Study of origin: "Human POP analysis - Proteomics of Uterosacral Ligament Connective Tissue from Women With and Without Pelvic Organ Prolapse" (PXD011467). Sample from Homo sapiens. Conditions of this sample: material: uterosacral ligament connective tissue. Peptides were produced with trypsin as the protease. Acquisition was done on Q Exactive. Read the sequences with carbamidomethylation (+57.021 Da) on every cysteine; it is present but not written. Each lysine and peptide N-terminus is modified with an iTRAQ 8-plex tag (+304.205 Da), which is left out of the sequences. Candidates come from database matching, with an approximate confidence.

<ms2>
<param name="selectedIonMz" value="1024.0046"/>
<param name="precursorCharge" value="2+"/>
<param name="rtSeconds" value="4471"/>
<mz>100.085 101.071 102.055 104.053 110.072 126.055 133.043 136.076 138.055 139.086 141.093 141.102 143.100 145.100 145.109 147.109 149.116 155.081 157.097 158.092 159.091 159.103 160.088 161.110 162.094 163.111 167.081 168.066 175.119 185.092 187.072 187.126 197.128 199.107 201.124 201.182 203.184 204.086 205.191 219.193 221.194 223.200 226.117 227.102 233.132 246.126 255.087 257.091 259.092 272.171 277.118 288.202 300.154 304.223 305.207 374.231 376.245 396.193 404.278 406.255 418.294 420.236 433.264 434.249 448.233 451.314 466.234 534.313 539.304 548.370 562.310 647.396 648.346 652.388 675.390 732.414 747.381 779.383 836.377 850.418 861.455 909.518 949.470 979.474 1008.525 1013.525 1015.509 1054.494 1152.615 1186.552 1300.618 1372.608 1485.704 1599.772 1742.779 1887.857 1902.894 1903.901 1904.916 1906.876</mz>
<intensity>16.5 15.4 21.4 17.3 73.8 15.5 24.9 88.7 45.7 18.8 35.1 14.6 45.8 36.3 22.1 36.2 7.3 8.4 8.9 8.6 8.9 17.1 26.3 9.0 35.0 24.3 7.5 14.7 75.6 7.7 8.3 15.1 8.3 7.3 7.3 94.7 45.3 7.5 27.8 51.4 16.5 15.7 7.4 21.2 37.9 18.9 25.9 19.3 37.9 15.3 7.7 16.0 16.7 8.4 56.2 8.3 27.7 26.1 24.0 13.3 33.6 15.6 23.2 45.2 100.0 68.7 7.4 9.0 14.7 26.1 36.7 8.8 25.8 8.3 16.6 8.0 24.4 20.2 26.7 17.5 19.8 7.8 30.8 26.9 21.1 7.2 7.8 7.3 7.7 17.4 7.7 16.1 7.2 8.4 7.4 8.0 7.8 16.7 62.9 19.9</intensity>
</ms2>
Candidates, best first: {"EQLGEFYEALDCLR": "99%"}
Modified residues: only the fixed ones; Chemical formula: C83[13C]7H139N22[15N]O29S; Monoisotopic mass: 2046.0035 Da; Error: -4.3 ppm; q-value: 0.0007; From protein: Alpha-1-acid glycoprotein 1 (ORM1, P02763); Taxon: Homo sapiens; Measured neutral mass: 2045.995 Da; Order taken from the database: Y7-E8, A9-D11
Annotation: 101.071: imm(Q), 102.055: imm(E), 133.043: imm(C(cam)), 136.076: imm(Y), 158.092: y1-NH3, 175.119: y1, 288.202: y2, 300.154: LGE internal, 406.255: a1, 434.249: b1, 448.233: y3, 534.313: a2, 562.310: b2, 647.396: a3, 675.390: b3, 732.414: b4, 747.381: y6, 861.455: b5, 1008.525: b6, 1015.509: parent-NH3 2+, 1186.552: y9, 1300.618: b8, 1372.608: y11, 1485.704: y12, 1599.772: b11, 1742.779: b12-NH3